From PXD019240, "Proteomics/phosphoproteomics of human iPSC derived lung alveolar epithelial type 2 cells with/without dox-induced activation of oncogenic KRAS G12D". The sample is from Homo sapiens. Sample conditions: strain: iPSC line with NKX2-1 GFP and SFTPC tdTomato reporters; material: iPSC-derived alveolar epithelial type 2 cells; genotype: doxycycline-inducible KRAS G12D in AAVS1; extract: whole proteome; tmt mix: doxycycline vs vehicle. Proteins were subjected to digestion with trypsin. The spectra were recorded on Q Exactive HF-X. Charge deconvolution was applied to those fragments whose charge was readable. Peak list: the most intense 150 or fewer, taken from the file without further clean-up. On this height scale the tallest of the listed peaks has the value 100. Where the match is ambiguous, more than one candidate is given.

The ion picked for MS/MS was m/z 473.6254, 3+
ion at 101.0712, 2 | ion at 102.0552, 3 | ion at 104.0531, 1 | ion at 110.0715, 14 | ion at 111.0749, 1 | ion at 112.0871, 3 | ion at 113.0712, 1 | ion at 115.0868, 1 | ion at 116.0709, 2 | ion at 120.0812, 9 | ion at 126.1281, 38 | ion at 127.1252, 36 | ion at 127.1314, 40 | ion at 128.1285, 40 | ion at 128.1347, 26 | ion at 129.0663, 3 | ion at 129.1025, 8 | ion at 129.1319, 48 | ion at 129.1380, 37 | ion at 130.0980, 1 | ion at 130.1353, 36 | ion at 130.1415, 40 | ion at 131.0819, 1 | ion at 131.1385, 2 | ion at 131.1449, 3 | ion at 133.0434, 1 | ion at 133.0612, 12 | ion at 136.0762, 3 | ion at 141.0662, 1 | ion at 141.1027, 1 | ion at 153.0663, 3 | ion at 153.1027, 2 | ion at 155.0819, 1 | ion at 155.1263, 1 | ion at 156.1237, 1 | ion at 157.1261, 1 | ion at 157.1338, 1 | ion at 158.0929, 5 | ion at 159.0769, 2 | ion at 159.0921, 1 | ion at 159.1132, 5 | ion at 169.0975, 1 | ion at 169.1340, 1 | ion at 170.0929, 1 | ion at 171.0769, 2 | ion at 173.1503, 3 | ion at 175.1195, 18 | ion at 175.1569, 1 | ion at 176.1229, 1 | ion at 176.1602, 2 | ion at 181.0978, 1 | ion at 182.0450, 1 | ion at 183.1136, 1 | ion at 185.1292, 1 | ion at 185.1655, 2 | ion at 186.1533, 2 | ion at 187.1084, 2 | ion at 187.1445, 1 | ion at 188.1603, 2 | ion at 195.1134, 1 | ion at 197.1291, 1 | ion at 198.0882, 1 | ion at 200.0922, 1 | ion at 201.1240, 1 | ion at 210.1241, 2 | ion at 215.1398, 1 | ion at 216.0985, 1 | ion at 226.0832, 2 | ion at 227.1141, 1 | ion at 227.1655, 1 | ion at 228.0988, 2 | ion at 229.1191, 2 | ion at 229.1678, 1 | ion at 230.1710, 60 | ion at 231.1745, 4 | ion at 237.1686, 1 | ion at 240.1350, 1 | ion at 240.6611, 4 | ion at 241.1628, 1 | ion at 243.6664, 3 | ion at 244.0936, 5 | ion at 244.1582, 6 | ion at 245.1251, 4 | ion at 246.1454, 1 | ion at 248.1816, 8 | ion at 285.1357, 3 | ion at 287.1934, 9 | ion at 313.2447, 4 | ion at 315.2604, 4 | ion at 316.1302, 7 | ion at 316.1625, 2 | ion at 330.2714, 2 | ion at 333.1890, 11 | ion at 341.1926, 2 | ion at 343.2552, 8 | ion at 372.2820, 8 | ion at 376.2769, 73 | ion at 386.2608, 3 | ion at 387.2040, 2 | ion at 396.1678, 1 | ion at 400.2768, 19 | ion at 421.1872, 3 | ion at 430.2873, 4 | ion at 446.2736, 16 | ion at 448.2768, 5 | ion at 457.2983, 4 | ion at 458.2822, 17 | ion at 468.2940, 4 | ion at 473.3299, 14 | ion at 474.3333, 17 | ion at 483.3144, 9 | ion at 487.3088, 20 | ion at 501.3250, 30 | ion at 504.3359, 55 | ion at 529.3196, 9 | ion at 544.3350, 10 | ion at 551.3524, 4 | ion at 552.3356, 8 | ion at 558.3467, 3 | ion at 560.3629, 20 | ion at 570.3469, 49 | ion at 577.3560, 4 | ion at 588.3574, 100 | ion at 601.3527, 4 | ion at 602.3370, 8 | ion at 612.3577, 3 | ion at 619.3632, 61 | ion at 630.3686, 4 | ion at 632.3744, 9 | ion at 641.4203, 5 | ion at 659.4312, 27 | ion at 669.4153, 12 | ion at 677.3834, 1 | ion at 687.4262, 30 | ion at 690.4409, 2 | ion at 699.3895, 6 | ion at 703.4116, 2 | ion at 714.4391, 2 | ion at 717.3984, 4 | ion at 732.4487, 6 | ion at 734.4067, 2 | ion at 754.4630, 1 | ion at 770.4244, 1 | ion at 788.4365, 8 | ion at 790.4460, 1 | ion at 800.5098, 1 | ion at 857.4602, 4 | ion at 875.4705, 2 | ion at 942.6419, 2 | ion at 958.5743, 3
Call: EK(+229.16)TVQDLK(+229.16)
Probability correct: 80%
Also possible: another sequence or form - 20%
Observed mass: 1417.854 Da
Assigned peaks:
  588.3574 b_3
  376.2769 y_1
  230.1710 intact tag
  570.3469 b_3-H2O
  129.1319 reporter
  130.1415 reporter
  127.1314 reporter
  128.1285 reporter
  126.1281 reporter
  129.1380 reporter
  130.1353 reporter
  127.1252 reporter
  687.4262 b_4
  659.4312 a_4
  128.1347 reporter
  560.3629 a_3
  487.3088 b_2
  669.4153 b_4-H2O
  732.4487 y_4
  244.1582 b_2++
  231.1745 intact tag 13C
  131.1449 reporter
  102.0552 a_1
  101.0712 imm Q
  131.1385 reporter
  714.4391 y_4-H2O